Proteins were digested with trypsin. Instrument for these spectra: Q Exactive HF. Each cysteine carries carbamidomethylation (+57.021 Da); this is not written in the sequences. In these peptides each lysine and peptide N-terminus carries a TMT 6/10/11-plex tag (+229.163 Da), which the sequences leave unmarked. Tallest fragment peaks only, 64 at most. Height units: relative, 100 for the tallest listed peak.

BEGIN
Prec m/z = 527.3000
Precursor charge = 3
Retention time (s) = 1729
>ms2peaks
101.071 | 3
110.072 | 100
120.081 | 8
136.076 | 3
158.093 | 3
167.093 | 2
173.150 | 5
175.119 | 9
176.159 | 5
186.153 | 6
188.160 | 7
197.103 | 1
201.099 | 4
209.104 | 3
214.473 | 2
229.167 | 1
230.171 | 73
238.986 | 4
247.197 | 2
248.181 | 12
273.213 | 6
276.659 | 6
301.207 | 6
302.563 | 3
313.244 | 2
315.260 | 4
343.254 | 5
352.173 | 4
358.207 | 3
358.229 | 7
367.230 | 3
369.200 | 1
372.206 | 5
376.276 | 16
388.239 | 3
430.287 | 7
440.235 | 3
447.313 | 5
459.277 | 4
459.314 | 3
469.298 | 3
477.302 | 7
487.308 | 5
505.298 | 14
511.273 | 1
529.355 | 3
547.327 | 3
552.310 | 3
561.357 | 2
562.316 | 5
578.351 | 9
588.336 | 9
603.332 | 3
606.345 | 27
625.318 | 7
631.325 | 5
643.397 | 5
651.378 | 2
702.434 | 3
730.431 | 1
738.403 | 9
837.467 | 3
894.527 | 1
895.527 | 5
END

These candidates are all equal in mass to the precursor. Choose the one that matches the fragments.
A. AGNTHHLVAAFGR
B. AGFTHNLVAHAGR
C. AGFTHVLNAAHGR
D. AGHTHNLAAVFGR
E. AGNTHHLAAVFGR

Option C: AGFTHVLNAAHGR. A count of matched b and y ions gives 3 for A, 9 for B, 12 for C, 3 for D and 3 for E.

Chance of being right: 0.90
Ion assignments:
110.072 immonium H
120.081 immonium F
158.093 y1-NH3
175.119 y1
209.104 int AH
230.171 tag ion
273.213 a1
301.207 b1
352.173 y3-NH3
358.229 b2
369.200 y3
372.206 b5++
440.235 y4
477.302 a3
505.298 b3
511.273 y5
578.351 a4
588.336 b4-H2O
606.345 b4
625.318 y6
738.403 y7
837.467 y8